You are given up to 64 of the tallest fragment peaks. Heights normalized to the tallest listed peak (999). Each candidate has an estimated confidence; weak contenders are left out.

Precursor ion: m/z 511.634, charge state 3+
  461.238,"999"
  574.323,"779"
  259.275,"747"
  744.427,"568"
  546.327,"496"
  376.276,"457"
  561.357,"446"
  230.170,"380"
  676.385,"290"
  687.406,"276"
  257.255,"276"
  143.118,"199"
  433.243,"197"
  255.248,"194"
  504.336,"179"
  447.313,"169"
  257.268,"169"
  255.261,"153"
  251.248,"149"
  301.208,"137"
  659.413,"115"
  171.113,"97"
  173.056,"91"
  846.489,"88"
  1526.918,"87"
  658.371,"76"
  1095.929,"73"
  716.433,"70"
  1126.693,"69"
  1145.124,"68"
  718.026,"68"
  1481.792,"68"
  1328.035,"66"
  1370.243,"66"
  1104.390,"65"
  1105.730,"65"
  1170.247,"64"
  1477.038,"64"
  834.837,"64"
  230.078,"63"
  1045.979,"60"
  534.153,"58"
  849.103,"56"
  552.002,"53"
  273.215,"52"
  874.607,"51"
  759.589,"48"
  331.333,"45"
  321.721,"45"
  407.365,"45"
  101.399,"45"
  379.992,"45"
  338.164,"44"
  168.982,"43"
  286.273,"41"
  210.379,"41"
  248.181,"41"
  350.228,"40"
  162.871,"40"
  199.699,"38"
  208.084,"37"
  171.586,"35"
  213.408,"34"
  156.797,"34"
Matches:
1) [+229.1629]-AC[+57.0215]IIGLDGGAK[+229.1629] (99%)
Modifications: a TMT 6/10/11-plex tag on the N-terminus, carbamidomethylation on C2 and a TMT 6/10/11-plex tag on K11; Chemical formula: C61[13C]8H119N15[15N]2O19S; Intensity explained: 63%; Backbone bonds with an ion: 10 of 10; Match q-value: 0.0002; Measured neutral mass: 1531.880 Da
Assignments: 461.238: b2, 574.323: b3, 744.427: b5, 546.327: a3, 376.276: y1, 561.357: y4, 230.170: whole tag, 676.385: y5, 687.406: b4, 143.118: int. IG-CO, 433.243: a2, 504.336: y3, 447.313: y2, 301.208: b1, 659.413: a4, 171.113: int. IG, 173.056: int. DG, 846.489: y7, 658.371: y5-H2O, 716.433: a5, 230.078: int. DGG, 273.215: a1

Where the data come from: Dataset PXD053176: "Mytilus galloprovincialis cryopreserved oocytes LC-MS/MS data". Organism: Mytilus galloprovincialis. Sample details: material: oocytes; multiplexed conditions: seawater control, DMSO 1.5 M, ethylene glycol 1.5 M, each cryoprotectant with flash freezing or monitored slow freezing; fraction: 6. Digestion: trypsin. MS used: LTQ Orbitrap Elite.